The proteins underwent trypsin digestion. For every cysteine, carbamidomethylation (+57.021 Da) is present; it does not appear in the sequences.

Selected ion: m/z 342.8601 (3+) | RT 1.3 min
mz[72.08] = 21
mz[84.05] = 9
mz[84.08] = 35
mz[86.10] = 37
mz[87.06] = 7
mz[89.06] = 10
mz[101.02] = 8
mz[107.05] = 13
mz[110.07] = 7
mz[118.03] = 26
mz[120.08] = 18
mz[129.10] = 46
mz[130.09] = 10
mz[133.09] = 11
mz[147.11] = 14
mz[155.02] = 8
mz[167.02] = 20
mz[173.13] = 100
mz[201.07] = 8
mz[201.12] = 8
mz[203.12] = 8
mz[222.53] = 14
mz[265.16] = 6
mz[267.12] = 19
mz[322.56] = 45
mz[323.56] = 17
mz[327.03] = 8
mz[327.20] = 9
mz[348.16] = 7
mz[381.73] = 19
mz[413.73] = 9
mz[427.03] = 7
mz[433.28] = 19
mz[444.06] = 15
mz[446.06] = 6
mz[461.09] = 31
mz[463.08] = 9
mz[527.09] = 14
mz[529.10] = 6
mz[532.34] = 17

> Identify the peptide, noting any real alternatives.
1. SIM[+15.9949]FVGTKK | 99%

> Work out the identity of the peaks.
immonium V (72.08) | immonium K-NH3 (84.08) | immonium L/I (86.10) | immonium F (120.08) | y1-H2O (129.10) | y1-NH3 (130.09) | y1 (147.11) | a2 (173.13) | b2 (201.12) | b3 (348.16) | y7-CH4SO^2 (381.73) | y7^2 (413.73) | y4 (433.28) | y5 (532.34)

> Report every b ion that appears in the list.
b2 and b3.

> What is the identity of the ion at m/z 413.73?
At m/z 413.73: y7^2, corresponding to the last 7 residues (MFVGTKK), charge 2+.

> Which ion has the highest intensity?
The ion at m/z 173.13 is a2, corresponding to the first 2 residues (SI), charge 1+, minus CO.

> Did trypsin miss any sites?
Cleavage was missed after K8, for a total of 1.